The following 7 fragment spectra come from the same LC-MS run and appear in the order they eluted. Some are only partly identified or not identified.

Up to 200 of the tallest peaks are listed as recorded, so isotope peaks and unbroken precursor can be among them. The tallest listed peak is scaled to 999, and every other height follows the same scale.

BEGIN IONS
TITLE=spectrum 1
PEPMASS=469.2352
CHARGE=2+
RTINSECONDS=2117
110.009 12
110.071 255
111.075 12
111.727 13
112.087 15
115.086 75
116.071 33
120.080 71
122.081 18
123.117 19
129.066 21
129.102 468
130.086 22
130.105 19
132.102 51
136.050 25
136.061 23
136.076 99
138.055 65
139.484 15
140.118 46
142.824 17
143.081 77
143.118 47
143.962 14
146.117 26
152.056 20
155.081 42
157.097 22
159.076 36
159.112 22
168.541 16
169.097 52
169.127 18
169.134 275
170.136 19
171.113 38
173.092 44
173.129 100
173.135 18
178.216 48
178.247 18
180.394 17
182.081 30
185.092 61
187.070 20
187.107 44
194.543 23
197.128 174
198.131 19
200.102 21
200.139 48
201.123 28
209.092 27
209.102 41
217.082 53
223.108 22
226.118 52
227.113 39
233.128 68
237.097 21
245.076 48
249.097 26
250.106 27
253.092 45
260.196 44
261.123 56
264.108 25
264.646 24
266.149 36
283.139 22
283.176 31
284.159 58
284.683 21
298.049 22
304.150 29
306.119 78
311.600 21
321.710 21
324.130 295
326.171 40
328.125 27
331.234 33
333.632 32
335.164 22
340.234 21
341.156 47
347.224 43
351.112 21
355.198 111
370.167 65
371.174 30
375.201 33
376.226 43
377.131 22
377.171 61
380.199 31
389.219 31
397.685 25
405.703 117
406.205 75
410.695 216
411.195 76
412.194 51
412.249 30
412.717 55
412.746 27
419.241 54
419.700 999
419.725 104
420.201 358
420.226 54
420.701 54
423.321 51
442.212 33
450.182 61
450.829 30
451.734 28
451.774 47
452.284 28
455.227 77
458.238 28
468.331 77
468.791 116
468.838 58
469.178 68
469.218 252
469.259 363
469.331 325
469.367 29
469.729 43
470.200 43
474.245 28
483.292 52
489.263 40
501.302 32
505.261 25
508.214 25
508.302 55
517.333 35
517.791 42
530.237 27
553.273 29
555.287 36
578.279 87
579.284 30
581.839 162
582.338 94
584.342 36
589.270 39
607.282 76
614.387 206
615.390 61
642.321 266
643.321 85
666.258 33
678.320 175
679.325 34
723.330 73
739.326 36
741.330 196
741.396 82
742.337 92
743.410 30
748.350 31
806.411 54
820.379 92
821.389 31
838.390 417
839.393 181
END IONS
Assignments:
741.330,y7
838.390,y8 +P
197.128,b2 +VP
326.171,b3 +E
723.330,b7
820.379,b8 +P
169.134,a2
170.136,a2 M+1
198.131,b2 M+1
742.337,y7 M+1
821.389,b8 M+1
839.393,y8 M+1
ID: VPEPDQGPV
Chance of being right: 45%
Alternative assignments: VPSSGYGAVT (confidence 10%)

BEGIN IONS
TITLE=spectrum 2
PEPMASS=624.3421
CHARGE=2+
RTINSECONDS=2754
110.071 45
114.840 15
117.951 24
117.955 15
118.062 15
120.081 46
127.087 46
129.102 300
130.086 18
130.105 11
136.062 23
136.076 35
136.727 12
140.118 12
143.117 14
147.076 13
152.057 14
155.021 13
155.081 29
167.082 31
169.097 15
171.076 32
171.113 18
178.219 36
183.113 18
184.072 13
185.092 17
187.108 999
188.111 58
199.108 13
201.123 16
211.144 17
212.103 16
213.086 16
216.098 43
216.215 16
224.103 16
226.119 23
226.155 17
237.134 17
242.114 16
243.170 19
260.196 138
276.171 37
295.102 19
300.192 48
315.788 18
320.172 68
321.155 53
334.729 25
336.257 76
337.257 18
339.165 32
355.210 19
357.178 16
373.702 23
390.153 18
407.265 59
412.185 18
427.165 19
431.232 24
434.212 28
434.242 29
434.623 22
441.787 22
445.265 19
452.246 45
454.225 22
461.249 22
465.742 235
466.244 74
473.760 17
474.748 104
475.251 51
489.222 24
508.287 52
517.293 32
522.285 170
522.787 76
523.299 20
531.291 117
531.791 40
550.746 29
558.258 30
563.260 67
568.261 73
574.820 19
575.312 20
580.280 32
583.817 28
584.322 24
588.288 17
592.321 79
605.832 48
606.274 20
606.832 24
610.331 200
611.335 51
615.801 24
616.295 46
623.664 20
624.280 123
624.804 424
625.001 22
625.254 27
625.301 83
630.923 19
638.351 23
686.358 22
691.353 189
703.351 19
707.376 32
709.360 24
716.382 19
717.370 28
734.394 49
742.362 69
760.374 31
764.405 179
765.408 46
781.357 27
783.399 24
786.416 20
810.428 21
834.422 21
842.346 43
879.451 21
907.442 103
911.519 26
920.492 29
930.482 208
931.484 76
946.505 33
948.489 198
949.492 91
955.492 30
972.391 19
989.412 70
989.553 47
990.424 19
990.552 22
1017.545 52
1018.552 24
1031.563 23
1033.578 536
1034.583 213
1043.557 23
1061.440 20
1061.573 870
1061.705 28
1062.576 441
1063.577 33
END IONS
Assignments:
187.108,y2 +PA
300.192,y3 +L
638.351,y7
199.108,b2 +TP
355.210,b3 +R
523.299,b5 +PA
610.331,b6 +S
764.405,b8 +PG
431.232,b9^2 +P
948.489,b10 +S
474.748,b10^2
1061.573,b11 +L
531.291,b11^2
169.097,y2-18
1031.563,y11-18
592.321,b6-18
373.702,b8-18^2
930.482,b10-18
465.742,b10-18^2
1043.557,b11-18
522.285,b11-18^2
171.113,a2
920.492,a10
1033.578,a11
127.087,internal-PG-28
155.081,internal-PG
167.082,internal-SP-18
183.113,internal-SL-18
185.092,internal-SP
201.123,internal-SL
211.144,internal-LP
224.103,internal-SPG-18
242.114,internal-SPG
339.165,internal-SPGP
188.111,y2 M+1
466.244,b10-18^2 M+1
475.251,b10^2 M+1
522.787,b11-18^2 M+1
531.791,b11^2 M+1
611.335,b6 M+1
765.408,b8 M+1
931.484,b10-18 M+1
949.492,b10 M+1
1034.583,a11 M+1
1062.576,b11 M+1
1063.577,b11 M+2
ID: TPRPASPGPSLPA
Chance of being right: 98%
Alternative assignments: none close
Monoisotopic mass: 1246.6670 Da | Explained intensity: 58% | Bonds covered: 8 of 12 | Protein's organism: Homo sapiens

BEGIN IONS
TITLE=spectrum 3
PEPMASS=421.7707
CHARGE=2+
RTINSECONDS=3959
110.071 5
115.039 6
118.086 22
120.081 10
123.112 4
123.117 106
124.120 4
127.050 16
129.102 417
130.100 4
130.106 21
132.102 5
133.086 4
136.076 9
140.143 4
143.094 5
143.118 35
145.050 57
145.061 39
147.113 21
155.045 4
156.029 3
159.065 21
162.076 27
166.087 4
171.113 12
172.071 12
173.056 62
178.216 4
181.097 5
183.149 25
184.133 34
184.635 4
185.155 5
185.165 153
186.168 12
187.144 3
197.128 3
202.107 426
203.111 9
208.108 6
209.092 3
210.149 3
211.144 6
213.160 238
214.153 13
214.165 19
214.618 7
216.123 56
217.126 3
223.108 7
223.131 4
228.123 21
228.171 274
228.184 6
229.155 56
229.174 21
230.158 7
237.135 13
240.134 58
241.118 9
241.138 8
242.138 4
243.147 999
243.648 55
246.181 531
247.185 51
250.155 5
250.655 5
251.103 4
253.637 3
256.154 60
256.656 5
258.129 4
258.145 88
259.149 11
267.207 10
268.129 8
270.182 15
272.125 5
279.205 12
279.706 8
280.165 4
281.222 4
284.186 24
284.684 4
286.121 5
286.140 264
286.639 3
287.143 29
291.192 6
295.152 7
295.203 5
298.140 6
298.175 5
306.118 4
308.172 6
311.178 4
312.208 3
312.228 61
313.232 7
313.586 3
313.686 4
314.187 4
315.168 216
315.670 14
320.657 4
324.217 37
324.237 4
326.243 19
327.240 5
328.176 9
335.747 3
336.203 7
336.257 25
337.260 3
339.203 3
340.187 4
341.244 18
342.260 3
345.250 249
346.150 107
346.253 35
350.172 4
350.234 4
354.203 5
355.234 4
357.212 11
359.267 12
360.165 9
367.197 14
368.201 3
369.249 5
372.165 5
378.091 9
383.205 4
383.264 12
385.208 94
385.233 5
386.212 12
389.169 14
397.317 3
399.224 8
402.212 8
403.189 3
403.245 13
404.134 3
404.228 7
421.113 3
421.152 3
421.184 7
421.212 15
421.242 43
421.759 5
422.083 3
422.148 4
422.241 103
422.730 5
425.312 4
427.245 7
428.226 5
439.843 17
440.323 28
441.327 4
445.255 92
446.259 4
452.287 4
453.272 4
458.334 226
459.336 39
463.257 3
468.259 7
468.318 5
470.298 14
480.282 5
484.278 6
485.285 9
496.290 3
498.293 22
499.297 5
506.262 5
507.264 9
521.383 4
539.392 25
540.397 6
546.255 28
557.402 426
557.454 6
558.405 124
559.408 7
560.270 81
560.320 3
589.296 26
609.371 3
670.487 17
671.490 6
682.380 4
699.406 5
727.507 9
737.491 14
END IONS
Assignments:
118.086,y1 +V
246.181,y2 +K
345.250,y3 +V
458.334,y4 +I
557.402,y5 +V
279.205,y5^2
670.487,y6 +I
335.747,y6^2
727.507,y7 +G
173.056,b2 +DG
286.140,b3 +I
385.208,b4 +V
498.293,b5 +I
228.171,y2-18
229.155,y2-17
327.240,y3-18
440.323,y4-18
155.045,b2-18
268.129,b3-18
367.197,b4-18
480.282,b5-18
145.061,a2
258.145,a3
357.212,a4
470.298,a5
270.182,internal-GIV
312.228,internal-VIV
326.243,internal-IVI
383.264,internal-GIVI
425.312,internal-IVIV
229.174,y2-18 M+1
230.158,y2-17 M+1
247.185,y2 M+1
259.149,a3 M+1
279.706,y5^2 M+1
287.143,b3 M+1
313.232,internal-VIV M+1
346.253,y3 M+1
368.201,b4-18 M+1
386.212,b4 M+1
441.327,y4-18 M+1
459.336,y4 M+1
499.297,b5 M+1
558.405,y5 M+1
559.408,y5 M+2
671.490,y6 M+1
ID: DGIVIVKV
Chance of being right: 95%
Alternative assignments: none close
Monoisotopic mass: 841.5273 Da | Explained intensity: 40% | Bonds covered: 7 of 7 | Protein's organism: Homo sapiens

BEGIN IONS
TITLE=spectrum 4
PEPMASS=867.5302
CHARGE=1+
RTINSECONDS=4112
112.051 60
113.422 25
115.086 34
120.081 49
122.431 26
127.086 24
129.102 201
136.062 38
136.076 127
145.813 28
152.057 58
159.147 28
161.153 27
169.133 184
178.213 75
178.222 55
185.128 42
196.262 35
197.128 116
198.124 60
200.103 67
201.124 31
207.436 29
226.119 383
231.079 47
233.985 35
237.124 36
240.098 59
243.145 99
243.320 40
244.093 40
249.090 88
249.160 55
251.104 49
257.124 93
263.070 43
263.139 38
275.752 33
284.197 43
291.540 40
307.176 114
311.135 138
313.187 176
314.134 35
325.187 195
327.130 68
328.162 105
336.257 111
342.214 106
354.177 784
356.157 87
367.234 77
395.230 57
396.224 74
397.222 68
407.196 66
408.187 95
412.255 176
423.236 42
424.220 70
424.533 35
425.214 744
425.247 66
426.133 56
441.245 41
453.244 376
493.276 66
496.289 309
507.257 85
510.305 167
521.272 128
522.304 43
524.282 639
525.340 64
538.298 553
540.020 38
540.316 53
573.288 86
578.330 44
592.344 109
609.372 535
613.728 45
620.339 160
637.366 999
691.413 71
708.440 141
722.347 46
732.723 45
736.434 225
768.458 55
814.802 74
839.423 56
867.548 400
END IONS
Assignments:
768.458,y7
197.128,b2 +VP
325.187,b3 +Q
453.244,b4 +Q
524.282,b5 +A
637.366,b6 +L
736.434,b7 +V
507.257,b5-17
620.339,b6-17
169.133,a2
425.247,a4
496.289,a5
609.372,a6
708.440,a7
284.197,internal-ALV
313.187,internal-QAL
328.162,internal-QQA
354.177,internal-PQQ
412.255,internal-QALV
425.214,internal-PQQA
441.245,internal-QQAL
538.298,internal-PQQAL
ID: VPQQALVI
Chance of being right: 90%
Alternative assignments: none close
Monoisotopic mass: 866.5226 Da | Explained intensity: 57% | Bonds covered: 7 of 7

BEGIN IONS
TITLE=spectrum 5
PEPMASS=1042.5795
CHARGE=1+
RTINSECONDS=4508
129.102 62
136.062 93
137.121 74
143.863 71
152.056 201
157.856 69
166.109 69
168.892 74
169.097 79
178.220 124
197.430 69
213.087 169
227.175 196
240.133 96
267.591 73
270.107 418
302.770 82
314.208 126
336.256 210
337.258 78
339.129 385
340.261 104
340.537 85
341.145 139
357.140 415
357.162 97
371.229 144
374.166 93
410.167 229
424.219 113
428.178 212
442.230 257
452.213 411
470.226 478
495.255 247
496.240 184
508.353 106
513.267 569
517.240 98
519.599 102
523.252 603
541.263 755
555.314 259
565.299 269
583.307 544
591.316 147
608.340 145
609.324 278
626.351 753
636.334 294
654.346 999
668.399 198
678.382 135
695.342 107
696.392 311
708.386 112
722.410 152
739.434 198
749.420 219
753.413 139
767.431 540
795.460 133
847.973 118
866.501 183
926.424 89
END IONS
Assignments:
169.097,b2 +AP
341.145,b4 +DG
428.178,b5 +S
541.263,b6 +L
654.346,b7 +I
767.431,b8 +L
866.501,b9 +V
371.229,y4-18
410.167,b5-18
523.252,b6-18
636.334,b7-18
749.420,b8-18
513.267,a6
626.351,a7
739.434,a8
270.107,internal-PDG
314.208,internal-SLI
340.261,internal-LIL
357.140,internal-PDGS
470.226,internal-PDGSL
583.307,internal-PDGSLI
ID: APDGSLILVSA
Chance of being right: 95%
Alternative assignments: none close
Monoisotopic mass: 1041.5706 Da | Explained intensity: 55% | Bonds covered: 7 of 10 | Protein's organism: Homo sapiens

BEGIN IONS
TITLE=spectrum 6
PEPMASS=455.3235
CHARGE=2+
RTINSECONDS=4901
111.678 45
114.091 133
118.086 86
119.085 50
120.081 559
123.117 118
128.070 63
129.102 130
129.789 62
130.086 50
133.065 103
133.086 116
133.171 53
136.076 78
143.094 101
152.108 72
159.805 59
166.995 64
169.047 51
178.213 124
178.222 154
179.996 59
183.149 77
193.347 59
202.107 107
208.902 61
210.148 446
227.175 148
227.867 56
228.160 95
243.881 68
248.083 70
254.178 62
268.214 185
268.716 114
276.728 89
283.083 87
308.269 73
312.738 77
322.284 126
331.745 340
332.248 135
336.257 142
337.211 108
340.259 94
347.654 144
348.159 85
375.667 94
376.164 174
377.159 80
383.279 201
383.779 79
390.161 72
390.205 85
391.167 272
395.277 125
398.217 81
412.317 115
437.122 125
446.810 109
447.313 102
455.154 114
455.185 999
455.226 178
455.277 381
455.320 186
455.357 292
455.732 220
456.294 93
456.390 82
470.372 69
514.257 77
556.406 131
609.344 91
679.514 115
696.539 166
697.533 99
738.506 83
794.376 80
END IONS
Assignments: none made
ID: no reliable match

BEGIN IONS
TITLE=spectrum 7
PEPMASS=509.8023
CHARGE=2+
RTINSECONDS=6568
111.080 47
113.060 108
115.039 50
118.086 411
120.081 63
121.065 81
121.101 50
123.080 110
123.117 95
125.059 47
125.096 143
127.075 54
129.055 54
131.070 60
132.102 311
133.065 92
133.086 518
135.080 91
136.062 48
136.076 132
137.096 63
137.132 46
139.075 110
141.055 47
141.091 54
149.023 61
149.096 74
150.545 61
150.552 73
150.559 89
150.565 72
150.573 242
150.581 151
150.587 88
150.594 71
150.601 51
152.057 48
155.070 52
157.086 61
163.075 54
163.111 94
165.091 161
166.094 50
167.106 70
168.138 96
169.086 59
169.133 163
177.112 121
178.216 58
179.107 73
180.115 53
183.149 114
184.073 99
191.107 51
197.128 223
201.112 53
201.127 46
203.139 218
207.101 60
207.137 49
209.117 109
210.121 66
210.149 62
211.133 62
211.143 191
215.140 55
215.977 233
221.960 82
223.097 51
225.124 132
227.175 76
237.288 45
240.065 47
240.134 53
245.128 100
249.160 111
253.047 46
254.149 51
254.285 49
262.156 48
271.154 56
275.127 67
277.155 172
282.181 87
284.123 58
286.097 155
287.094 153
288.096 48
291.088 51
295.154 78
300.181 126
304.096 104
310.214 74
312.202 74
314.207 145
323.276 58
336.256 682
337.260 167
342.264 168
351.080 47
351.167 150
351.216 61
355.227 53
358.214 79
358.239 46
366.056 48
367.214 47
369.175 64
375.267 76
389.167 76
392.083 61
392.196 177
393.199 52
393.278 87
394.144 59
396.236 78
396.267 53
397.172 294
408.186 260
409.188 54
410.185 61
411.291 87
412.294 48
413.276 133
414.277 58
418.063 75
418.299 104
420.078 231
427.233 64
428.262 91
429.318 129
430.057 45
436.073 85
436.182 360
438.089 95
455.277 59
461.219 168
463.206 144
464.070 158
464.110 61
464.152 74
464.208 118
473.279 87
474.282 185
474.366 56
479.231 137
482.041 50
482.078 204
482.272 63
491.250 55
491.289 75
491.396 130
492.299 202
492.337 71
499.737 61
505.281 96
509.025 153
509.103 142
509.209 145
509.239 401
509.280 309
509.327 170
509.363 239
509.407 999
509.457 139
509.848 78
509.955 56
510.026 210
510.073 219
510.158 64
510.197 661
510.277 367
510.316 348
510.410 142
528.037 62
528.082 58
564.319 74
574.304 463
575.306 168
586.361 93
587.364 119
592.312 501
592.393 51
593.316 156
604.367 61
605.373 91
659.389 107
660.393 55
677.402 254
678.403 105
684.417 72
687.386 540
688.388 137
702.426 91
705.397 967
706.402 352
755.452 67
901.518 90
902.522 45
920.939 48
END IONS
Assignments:
118.086,y1 +V
314.207,y3 +PV
211.143,b2 +IP
358.214,b3 +F
505.281,b4 +F
592.312,b5 +S
705.397,b6 +I
901.518,b8 +PV
574.304,b5-18
687.386,b6-18
183.149,a2
564.319,a5
677.402,a6
310.214,internal-IPV
392.196,internal-PFF
479.231,internal-PFFS
120.081,imm(F)
393.199,internal-PFF M+1
575.306,b5-18 M+1
593.316,b5 M+1
678.403,a6 M+1
688.388,b6-18 M+1
706.402,b6 M+1
902.522,b8 M+1
ID: IPFFSIPVV
Chance of being right: 90%
Alternative assignments: none close
Monoisotopic mass: 1017.5899 Da | Explained intensity: 21% | Bonds covered: 6 of 8 | Protein's organism: Homo sapiens

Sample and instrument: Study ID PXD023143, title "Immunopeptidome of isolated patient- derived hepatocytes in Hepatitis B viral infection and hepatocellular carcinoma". Species of origin: Homo sapiens. The sample: extract: HLA-I bound peptides (immunoprecipitation). Digestion protocol: none (no protease). Note that the data were acquired on Orbitrap Fusion Lumos with HCD fragmentation.